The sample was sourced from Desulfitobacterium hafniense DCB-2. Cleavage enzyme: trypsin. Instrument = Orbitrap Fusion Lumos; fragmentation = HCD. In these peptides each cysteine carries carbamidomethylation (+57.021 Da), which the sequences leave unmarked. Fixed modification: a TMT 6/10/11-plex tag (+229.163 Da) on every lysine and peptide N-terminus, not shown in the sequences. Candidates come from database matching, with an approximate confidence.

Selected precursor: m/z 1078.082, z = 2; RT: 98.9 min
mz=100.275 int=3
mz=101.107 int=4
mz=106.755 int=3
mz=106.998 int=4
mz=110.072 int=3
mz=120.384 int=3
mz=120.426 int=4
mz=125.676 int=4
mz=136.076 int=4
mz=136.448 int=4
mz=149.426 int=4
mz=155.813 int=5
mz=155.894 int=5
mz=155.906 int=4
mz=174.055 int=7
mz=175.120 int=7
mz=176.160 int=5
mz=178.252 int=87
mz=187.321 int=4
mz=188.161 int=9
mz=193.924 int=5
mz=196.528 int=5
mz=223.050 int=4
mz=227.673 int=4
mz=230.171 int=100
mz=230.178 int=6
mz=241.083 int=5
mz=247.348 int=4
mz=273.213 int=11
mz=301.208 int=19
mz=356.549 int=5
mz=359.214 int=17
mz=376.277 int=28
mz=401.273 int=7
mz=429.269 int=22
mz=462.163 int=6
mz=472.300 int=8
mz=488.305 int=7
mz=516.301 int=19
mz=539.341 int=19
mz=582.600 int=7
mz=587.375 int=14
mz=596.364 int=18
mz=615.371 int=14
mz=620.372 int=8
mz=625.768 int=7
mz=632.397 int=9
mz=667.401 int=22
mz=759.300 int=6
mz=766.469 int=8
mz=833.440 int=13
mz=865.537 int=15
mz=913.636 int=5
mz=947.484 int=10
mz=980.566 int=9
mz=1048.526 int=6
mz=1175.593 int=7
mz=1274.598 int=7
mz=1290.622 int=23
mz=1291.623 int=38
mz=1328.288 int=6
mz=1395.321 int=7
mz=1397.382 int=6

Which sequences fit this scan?
AQSVW[+31.9898]NEVDVVAGYK
Confidence: 90%

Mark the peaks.
230.171: whole tag, 376.277: y1, 1290.622: b9, 429.269: b2, 667.401: y4, 539.341: y2, 516.301: b3, 301.208: b1, 596.364: y3, 865.537: y6, 615.371: b4, 587.375: a4, 833.440: b5, 273.213: a1, 947.484: b6, 980.566: y7, 766.469: y5, 1175.593: b8, 488.305: a3, 401.273: a2, 462.163: internal W[+31.9898]NE, 136.076: imm Y

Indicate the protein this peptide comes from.
Precorrin-3B C17-methyltransferase (Dhaf_1300, B8G238), residues 30 to 44.

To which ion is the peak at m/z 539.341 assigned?
The m/z 539.341 peak is y2, meaning the last 2 residues (YK), charge 1+.